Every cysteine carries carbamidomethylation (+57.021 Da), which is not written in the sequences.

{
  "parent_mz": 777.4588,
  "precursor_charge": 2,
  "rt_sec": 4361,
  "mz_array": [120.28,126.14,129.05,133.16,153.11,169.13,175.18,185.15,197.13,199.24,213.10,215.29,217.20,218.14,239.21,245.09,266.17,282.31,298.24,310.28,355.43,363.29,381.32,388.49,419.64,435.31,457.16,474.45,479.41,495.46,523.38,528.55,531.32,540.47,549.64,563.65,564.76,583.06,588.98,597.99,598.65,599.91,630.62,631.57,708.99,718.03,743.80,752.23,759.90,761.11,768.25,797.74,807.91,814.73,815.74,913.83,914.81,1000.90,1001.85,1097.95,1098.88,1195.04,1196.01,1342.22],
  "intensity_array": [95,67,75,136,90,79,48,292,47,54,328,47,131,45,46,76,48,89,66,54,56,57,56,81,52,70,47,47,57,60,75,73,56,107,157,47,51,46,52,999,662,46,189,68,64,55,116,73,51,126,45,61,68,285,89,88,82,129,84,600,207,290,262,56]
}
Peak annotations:
597.99 y12^2
1097.95 y11
213.10 b2
1195.04 y12
814.73 y8
1196.01 y12 isotope
1098.88 y11 isotope
630.62 y6
549.64 y11^2
1000.90 y10
743.80 y7
120.28 immonium F
815.74 y8 isotope
913.83 y9
1001.85 y10 isotope
388.49 y4
631.57 y6 isotope
797.74 y8-NH3
Peptide matches:
  VLFPPSVALLEAAAR: 0.99
Mods: none
Molecular formula: C73H120N18O19
Error: +3.4 ppm
Bonds covered: 9 of 14
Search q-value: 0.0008
Protein match: Alanine aminotransferase 1 (PPP1R16A, A0A287BMB4)
Location: 67-81
Species: Sus scrofa
Residues the ladder does not order: V1-L2, L10-E11, A12-R15

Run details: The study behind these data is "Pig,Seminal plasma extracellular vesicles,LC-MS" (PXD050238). Species of origin: Sus scrofa domesticus. Sample details: strain: Yorkshire; material: seminal plasma extracellular vesicles; extract: ultracentrifugation-isolated vesicles, urea lysis, FASP trypsin digest. Proteins were subjected to digestion with trypsin. The instrument in this experiment was Orbitrap Fusion; ions were fragmented by HCD. Fragment tolerance: 0.5 m/z.